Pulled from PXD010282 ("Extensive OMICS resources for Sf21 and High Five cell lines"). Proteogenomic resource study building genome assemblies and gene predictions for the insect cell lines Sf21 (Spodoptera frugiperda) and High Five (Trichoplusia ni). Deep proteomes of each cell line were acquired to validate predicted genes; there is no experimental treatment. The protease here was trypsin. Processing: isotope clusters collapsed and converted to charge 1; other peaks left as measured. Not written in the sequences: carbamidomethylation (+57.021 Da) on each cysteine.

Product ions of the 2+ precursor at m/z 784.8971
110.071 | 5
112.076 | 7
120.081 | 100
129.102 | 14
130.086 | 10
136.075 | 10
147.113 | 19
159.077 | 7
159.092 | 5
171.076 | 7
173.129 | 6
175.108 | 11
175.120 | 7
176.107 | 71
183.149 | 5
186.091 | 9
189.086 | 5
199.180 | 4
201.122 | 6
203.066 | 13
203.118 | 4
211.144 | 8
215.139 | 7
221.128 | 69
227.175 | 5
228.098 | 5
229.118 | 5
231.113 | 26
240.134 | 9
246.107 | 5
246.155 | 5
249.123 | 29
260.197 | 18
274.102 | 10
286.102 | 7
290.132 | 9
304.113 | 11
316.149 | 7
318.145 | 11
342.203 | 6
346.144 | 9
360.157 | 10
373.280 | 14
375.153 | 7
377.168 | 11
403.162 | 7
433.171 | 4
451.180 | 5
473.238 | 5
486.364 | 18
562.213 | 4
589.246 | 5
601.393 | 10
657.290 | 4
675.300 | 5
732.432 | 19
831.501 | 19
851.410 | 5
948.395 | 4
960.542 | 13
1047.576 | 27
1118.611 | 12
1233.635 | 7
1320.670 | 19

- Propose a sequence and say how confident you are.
  FTSDASEVMDLLLK (99%)

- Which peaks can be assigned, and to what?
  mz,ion
120.081,imm. F
129.102,y1-H2O
130.086,y1-NH3
147.113,y1
159.077,int AS
171.076,int TS-H2O
189.086,int TS
199.180,int LL-CO
201.122,int EV-CO
203.066,int SD
221.128,a2
227.175,int LL
229.118,int EV
231.113,b2-H2O
249.123,b2
260.197,y2
274.102,int SDA
286.102,int TSD-H2O
304.113,int TSD
316.149,int SEV
318.145,b3-H2O
342.203,int DLL
346.144,int VMD
360.157,int EVM
373.280,y3
375.153,int TSDA
433.171,b4-H2O
451.180,b4
486.364,y4
601.393,y5
732.432,y6
831.501,y7
960.542,y8
1047.576,y9
1118.611,y10
1233.635,y11
1320.670,y12

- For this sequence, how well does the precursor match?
  Compared with the calculated m/z (784.8975), the error amounts to -0.5 ppm.